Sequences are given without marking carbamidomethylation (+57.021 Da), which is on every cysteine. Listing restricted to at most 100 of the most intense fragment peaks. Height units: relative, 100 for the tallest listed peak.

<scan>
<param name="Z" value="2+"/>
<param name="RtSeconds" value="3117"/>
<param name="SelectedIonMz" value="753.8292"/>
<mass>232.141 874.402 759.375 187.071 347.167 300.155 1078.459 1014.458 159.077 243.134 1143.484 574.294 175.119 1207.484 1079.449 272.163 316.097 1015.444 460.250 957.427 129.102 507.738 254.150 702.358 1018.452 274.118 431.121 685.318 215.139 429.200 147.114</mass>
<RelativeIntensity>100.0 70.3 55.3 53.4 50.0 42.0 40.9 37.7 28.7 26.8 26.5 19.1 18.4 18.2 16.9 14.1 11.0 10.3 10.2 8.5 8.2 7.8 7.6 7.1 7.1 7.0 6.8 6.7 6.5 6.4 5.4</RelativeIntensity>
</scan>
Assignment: DAIEGM(ox)N(deam)GQNLDGR
Confidence: 0.99
Monoisotopic mass: 1505.6416 Da
Assigned peaks: 159.077 is a2, 175.119 is y1, 187.071 is b2, 215.139 is IE-CO internal, 232.141 is y2, 243.134 is IE internal, 272.163 is a3, 300.155 is b3, 347.167 is y3, 429.200 is b4, 460.250 is y4, 574.294 is y5, 702.358 is y6, 759.375 is y7, 874.402 is y8, 1014.458 is y10-CH4SO, 1078.459 is y10

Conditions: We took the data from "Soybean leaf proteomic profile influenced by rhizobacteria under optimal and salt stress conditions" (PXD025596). The analysed material came from Glycine max. Proteins were cut into peptides with trypsin. Data were collected on Q Exactive HF.